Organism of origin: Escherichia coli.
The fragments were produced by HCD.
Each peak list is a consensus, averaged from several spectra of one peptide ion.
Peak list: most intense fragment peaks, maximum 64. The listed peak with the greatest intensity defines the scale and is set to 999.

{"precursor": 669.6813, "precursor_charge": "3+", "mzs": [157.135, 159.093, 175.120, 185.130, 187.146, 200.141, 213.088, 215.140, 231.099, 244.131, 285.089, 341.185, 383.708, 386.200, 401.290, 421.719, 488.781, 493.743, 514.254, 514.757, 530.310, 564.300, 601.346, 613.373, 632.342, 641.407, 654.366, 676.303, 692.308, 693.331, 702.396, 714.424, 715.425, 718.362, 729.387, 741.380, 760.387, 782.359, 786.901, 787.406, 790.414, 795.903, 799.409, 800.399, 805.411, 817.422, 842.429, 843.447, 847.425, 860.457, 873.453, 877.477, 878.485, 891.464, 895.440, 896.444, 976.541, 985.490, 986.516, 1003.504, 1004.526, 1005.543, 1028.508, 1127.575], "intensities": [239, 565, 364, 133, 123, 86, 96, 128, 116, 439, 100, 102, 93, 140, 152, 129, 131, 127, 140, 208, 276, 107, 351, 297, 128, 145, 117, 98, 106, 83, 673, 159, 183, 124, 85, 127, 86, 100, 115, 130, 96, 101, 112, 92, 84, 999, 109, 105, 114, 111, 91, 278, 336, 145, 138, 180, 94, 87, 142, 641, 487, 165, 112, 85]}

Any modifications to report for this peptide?
No.

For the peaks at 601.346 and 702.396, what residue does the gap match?
It works out to 101.050, which fits threonine (T) (residue mass 101.048).

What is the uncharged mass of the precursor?
Evaluating 3 × (m/z − 1.00728) gives 2006.022 Da.

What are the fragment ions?
175.120: y1 +R; 530.310: y4 +NQL; 601.346: y5 +A; 702.396: y6 +T; 817.422: y7 +D; 1003.504: y8 +W; 200.141: b2 +AK; 790.414: b7; 891.464: b8 +T; 799.409: y7-H2O; 800.399: y7-NH3; 985.490: y8-H2O; 493.743: y8-NH3++; 873.453: b8-H2O; 187.146: int TL-CO; 213.088: int ET-H2O; 215.140: int TL; 231.099: int ET; 159.093: W immonium

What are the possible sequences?
AKKGFEETLWDTANQLR 0.99